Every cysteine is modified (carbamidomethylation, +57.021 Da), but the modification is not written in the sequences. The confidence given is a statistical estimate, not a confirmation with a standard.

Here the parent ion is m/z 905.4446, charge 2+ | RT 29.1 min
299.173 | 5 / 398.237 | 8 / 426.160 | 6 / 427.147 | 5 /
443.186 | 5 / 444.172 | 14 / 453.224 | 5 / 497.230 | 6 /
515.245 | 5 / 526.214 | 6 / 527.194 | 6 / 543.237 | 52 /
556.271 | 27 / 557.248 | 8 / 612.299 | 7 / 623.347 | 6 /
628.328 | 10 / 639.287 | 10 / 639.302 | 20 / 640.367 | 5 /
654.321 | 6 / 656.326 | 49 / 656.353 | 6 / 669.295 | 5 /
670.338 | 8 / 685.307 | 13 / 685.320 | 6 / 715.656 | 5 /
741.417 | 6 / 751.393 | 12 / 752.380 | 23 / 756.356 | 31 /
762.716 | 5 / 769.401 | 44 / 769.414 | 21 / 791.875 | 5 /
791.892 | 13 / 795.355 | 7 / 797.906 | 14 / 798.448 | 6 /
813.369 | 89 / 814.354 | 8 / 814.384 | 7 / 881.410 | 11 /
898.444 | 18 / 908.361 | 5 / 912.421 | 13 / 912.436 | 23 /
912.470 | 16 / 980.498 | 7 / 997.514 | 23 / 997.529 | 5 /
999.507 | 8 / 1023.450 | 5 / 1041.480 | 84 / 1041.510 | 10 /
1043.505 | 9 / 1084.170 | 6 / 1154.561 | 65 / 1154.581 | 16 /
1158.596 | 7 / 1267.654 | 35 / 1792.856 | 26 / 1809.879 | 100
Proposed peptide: VEENALIEVGAELTADH
Confidence: confident, 99%
Could also be: n/a
Modified residues: none
Elemental formula: C77H124N20O30
Monoisotopic mass: 1808.8792 Da
Bonds covered: 9 of 16
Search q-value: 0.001
Protein: Large ribosomal subunit protein uL3 (rplC, Q9A8V3)
Protein's organism: Caulobacter vibrioides
Precursor neutral mass: 1808.875 Da
Peptide ends: one end was not made by the enzyme
Marked peaks:
* 1809.879 = precursor
* 813.369 = y8
* 1041.480 = y10
* 1154.561 = y11
* 543.237 = b5
* 656.326 = b6
* 1267.654 = y12
* 756.356 = y7
* 556.271 = y5
* 752.380 = b7-NH3
* 997.514 = b9
* 912.436 = y9
* 769.414 = b7
* 639.302 = b6-NH3
* 898.444 = b8
* 444.172 = internal EENA
* 751.393 = b7-H2O
* 881.410 = b8-NH3
* 628.328 = a6
* 980.498 = b9-NH3
* 795.355 = y8-H2O
* 526.214 = b5-NH3
* 685.320 = y6
* 443.186 = y4
* 515.245 = a5

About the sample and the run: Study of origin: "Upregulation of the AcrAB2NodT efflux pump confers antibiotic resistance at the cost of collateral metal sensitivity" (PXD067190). Origin (species): Caulobacter vibrioides. Recorded for this sample: material: whole cells (total protein fraction). Digested with trypsin. Acquisition was done on timsTOF Pro.